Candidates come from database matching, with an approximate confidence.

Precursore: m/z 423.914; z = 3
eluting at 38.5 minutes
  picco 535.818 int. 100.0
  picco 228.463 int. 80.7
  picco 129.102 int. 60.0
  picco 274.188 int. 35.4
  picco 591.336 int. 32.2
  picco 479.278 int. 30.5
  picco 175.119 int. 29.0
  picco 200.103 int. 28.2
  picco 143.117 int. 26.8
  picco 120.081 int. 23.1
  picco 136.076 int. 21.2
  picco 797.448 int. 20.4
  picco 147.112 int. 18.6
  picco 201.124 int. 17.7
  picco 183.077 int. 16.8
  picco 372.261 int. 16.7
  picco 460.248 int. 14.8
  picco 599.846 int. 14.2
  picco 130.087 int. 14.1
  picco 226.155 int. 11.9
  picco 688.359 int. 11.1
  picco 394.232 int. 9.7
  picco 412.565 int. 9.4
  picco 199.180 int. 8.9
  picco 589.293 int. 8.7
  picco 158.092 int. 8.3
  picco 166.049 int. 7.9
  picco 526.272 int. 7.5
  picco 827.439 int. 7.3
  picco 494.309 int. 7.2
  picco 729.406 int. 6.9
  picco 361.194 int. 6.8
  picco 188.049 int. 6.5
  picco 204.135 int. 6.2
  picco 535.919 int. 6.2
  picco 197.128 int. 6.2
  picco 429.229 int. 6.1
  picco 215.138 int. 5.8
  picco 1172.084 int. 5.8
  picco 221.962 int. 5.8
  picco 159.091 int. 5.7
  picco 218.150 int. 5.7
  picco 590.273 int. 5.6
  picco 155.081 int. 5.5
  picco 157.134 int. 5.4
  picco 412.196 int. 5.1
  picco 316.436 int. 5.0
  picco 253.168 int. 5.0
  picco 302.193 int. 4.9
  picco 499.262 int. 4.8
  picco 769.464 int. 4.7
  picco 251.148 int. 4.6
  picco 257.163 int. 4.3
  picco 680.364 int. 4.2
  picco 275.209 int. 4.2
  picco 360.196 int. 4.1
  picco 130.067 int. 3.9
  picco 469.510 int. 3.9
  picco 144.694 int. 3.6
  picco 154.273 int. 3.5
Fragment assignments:
ion	m/z
y1-NH3	158.092
y1	175.119
b2-NH3	183.077
b2	200.103
y2-NH3	257.163
y2	274.188
y4	460.248
y8++	479.278
y9++	535.818
y5	589.293
y10-NH3++	591.336
y10++	599.846
y6	688.359
y7-NH3	827.439
Rank 1: AQLLRVEGEVR, 99%
PTMs: none | Elemental formula: C54H96N18O17 | Monoisotopic mass: 1268.7201 Da | Matched intensity: 40% | Protein match: NLR family member X1 (NLRX1, Q86UT6) | Taxon: Homo sapiens

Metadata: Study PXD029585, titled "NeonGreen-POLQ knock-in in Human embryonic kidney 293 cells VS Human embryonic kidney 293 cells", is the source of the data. Source organism: Homo sapiens. Pull-down of endogenously NeonGreen-tagged DNA polymerase theta (Polθ) from nuclear extracts of HEK-293T knock-in cells to identify its binding partners, compared with the same beads incubated in extracts of untagged parental HEK cells. The study addresses how Polθ repairs DNA double-strand breaks in mitosis and interacts with homologous recombination proteins; three independent experiments were analysed. Sample details: strain: HEK-293T; material: nuclear extract; extract: mNeonGreen-Trap immunoprecipitation. The proteins had been digested by trypsin. Instrument and fragmentation method: Orbitrap Exploris 480, HCD.